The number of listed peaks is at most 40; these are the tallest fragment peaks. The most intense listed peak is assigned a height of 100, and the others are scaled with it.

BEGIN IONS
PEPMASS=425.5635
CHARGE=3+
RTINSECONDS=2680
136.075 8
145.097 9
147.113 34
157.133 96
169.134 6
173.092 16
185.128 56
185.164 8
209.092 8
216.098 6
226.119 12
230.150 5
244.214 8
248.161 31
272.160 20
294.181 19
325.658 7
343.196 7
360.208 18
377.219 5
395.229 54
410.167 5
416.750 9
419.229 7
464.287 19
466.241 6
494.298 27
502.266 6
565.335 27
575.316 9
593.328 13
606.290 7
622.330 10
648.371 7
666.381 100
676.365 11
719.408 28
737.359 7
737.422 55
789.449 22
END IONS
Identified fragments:
147.113	y1 +K
294.181	y2 +F
464.287	y4 +GL
593.328	y5 +E
789.449	y7 +PV
395.229	y7²⁺
575.316	y5-H2O
216.098	a2
ID: NENKPVEGLFK (prob. 99%)
PTMs: none; Elemental formula: C57H91N15O18; Calculated mass: 1273.6667 Da; Precursor mass error: +1.6 ppm; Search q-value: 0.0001; Source protein: very-long-chain (3R)-3-hydroxyacyl-CoA dehydratase (EHI_110570, C4LUA6); Location: 205-215; Protein's organism: Entamoeba histolytica
Probable co-eluting peptide: LATAVFTK, 2+, precursor 425.76. Ions: b2 185.128, y2 248.161, y4 494.298, y5 565.335, y6 666.381, y7 737.422

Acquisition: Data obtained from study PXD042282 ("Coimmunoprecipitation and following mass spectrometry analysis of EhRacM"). Sample origin: Entamoeba histolytica HM-1:IMSS. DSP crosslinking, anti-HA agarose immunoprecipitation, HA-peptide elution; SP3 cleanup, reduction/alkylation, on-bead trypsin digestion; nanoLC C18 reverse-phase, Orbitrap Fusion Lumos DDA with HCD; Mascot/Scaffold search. Sample conditions: strain: HM-1:IMSS; material: trophozoites; genotype: HA-EhRacM overexpression; treatment: DSP crosslinking; medium: BIS medium; extract: anti-HA co-immunoprecipitation eluate. Digestion of the proteins employed trypsin. Acquisition instrument: Orbitrap Fusion Lumos.